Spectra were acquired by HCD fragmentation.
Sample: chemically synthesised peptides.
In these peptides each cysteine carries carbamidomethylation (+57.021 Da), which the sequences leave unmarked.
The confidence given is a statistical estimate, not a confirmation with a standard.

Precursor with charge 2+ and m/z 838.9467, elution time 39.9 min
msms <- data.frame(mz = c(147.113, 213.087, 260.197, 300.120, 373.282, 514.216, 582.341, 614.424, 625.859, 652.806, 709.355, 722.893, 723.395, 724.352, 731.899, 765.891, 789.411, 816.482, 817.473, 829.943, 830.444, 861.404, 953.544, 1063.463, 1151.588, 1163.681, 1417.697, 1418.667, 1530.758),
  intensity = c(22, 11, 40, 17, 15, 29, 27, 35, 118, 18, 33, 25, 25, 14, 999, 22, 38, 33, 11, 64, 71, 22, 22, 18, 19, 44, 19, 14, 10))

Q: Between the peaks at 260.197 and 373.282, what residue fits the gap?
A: They sit 113.085 apart, and that matches leucine or isoleucine (L/I) (residue mass 113.084).

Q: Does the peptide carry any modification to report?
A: Modifications to report: none.

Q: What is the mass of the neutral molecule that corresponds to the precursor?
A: Using (m/z − 1.00728) × 2, the mass is 1675.879 Da.

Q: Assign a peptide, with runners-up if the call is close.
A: VDPDSPLHSDLQILK
Match confidence: secure, 99%

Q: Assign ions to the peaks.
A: 147.113 is y1, 213.087 is internal-DP, 260.197 is y2, 300.120 is internal-PDS, 373.282 is y3, 514.216 is b5, 582.341 is y10 2+, 614.424 is y5, 625.859 is y11 2+, 652.806 is b12 2+, 709.355 is b13 2+, 722.893 is y13-H2O 2+, 723.395 is y13-NH3 2+, 724.352 is b7, 731.899 is y13 2+, 765.891 is b14 2+, 789.411 is y14 2+, 816.482 is y7, 829.943 is prec-H2O 2+, 830.444 is prec-NH3 2+, 861.404 is b8, 953.544 is y8, 1063.463 is b10, 1163.681 is y10, 1417.697 is b13, 1530.758 is b14